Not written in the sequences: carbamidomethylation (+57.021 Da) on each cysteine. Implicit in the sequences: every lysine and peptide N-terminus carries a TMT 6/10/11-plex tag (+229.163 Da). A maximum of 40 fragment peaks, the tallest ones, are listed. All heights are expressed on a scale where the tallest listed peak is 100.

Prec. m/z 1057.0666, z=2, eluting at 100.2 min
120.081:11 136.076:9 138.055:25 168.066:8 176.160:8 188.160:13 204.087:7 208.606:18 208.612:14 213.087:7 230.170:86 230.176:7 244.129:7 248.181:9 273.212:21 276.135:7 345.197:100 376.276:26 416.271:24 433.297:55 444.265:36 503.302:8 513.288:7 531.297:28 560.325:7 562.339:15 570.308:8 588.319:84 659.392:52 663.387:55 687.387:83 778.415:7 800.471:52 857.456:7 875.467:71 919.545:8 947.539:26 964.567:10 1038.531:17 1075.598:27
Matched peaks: {"376.276": "y1 +K", "433.297": "y2 +G", "562.339": "y3 +E", "663.387": "y4 +T", "778.415": "y5 +D", "875.467": "y6 +P", "1038.531": "y7 +Y", "345.197": "b1 +D", "444.265": "b2 +V", "531.297": "b3 +S", "588.319": "b4 +G", "687.387": "b5 +V", "800.471": "b6 +L", "947.539": "b7 +F", "1075.598": "b8 +Q", "857.456": "y6-18", "513.288": "b3-18", "570.308": "b4-18", "416.271": "a2", "503.302": "a3", "560.325": "a4", "659.392": "a5", "919.545": "a7", "213.087": "PD internal", "244.129": "VSG internal", "276.135": "FQ internal", "120.081": "imm F", "136.076": "imm Y", "230.170": "tag ion"}
Peptide: DVSGVLFQYPDTEGK
Estimated confidence: 99%
Chemical formula: C90[13C]8H151N19[15N]2O30
Mass error: +2.0 ppm
Bonds covered: 14 of 14
Source protein: Glycine dehydrogenase (decarboxylating), mitochondrial (GLDC, P23378)
Observed mass: 2112.119 Da
Residues whose order the peaks leave open: none

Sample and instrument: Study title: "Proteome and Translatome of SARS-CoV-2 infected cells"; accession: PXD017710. The sample comes from Homo sapiens. The sample: run type: fraction series; material: cells; fraction: 4. Digestion enzyme: trypsin. Run on Q Exactive HF, fragmented with HCD.